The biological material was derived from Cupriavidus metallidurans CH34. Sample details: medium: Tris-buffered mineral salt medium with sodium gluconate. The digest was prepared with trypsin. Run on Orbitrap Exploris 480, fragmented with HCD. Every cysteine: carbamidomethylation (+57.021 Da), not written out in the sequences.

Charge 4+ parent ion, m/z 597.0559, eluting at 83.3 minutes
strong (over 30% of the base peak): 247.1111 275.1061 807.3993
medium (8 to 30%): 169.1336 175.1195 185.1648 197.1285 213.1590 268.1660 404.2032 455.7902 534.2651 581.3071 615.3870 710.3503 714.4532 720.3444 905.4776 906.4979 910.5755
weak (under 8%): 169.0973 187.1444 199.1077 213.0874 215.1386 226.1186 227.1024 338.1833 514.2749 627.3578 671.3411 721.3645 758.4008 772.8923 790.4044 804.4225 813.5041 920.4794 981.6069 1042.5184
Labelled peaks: {"y1 +R": 175.12, "y7": 804.42, "y8 +T": 905.48, "y9 +H": 1042.52, "y12++ +VEA": 671.34, "b4": 534.27, "b5 +W": 720.34}
Possible peptides:
1. FRTEWPQVVEAHTEATLQSR 0.90
Modified residues: none; Calculated monoisotopic mass: 2384.1873 Da; Precursor error: +3.0 ppm; Explained intensity: 11%; Cleavages seen: 7 of 19; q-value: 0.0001; Protein's organism: Cupriavidus metallidurans; Neutral mass: 2384.194 Da